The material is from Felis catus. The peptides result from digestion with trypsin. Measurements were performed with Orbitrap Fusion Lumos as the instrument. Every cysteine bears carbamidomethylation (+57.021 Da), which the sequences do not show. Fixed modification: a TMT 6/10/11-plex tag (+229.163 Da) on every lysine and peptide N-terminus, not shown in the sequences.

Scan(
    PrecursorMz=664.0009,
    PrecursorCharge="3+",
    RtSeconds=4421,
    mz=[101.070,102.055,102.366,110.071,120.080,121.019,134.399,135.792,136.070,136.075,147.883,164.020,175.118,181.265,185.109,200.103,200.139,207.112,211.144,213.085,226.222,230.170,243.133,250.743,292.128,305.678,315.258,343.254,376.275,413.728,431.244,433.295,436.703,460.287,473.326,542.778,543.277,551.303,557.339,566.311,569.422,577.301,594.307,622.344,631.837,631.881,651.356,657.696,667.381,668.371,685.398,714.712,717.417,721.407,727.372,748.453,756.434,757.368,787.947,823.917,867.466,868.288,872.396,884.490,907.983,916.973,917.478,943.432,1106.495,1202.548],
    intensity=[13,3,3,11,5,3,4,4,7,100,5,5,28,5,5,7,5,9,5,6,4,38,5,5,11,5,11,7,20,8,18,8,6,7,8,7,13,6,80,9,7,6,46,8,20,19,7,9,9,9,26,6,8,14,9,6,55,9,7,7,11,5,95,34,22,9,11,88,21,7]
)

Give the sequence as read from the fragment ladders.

Taking the precursor at m/z 664.0009 with its charge of 3+, we get a neutral mass of 1988.981 Da.

y ladder as read from the C-terminus, with water plus a proton (19.018) as the base:
y1 175.118: +156.100 = R
y 460.287: +285.169 = a gap (residues unknown)
y 557.339: +97.052 = P
y 685.398: +128.059 = Q
y 756.434: +71.036 = A
y 884.490: +128.056 = Q
Beyond the last y ion, up to the whole peptide (MH+): 1105.50 = a gap (residues unknown)

The b ions, taken from the N-terminus, build up from a proton (1.007):
b2 431.244: +430.237 = a gap that could be N + S, after taking off the terminal +229.16
b3 594.307: +163.063 = Y
b4 757.368: +163.061 = Y
b5 872.396: +115.028 = D
b6 943.432: +71.036 = A
b7 1106.495: +163.063 = Y

Result: [430.237]YYDAYQAQP[285.169]R, incomplete where a mass is shown.

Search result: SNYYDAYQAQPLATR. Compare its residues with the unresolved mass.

(tmt)-SN weighs 430.238, for the gap of 430.237.
LAT weighs 285.169, for the gap of 285.169.
The peptide's calculated mass is 1988.979 Da.

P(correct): 99%
Labelled peaks: 175.118 [y1], 460.287 [y4], 557.339 [y5], 685.398 [y6], 756.434 [y7], 884.490 [y8], 431.244 [b2], 594.307 [b3], 757.368 [b4], 872.396 [b5], 943.432 [b6], 1106.495 [b7], 667.381 [y6-H2O], 668.371 [y6-NH3], 867.466 [y8-NH3], 566.311 [a3], 200.103 [int. QA], 211.144 [int. PL], 292.128 [int. YQ], 101.070 [immonium Q], 136.075 [immonium Y], 230.170 [cleaved tag]